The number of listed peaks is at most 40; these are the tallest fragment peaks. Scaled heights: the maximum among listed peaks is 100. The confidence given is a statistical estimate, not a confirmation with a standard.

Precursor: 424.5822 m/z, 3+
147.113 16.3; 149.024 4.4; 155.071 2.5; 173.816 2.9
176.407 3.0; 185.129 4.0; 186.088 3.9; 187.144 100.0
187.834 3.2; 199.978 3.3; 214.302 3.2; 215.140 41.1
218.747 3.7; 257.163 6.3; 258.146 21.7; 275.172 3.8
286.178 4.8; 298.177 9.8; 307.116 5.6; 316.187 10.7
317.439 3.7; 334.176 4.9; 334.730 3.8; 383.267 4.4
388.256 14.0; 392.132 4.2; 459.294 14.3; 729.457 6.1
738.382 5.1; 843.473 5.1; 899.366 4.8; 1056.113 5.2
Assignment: TLTLAANQALQK (prob. 99%)
Error: +0.2 ppm; Backbone bonds with an ion: 7 of 11; Observed mass: 1270.725 Da
What each peak is: 147.113 = y1 +K, 275.172 = y2 +Q, 388.256 = y3 +L, 459.294 = y4 +A, 843.473 = y8, 215.140 = b2 +TL, 316.187 = b3 +T, 257.163 = y2-H2O, 258.146 = y2-NH3, 298.177 = b3-H2O, 187.144 = a2, 185.129 = int LA, 186.088 = int AN, 286.178 = int TLA

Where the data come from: The sample is from Mus musculus. Sample conditions: material: RNA pull-down eluate from differentiated neuronal cell lysate; extract: desthiobiotinylated RNA affinity purification. The proteins underwent trypsin digestion. The data come from Q Exactive HF. Peaks come from MaxQuant's processed lists, in which most multiply charged fragments are given as 1+.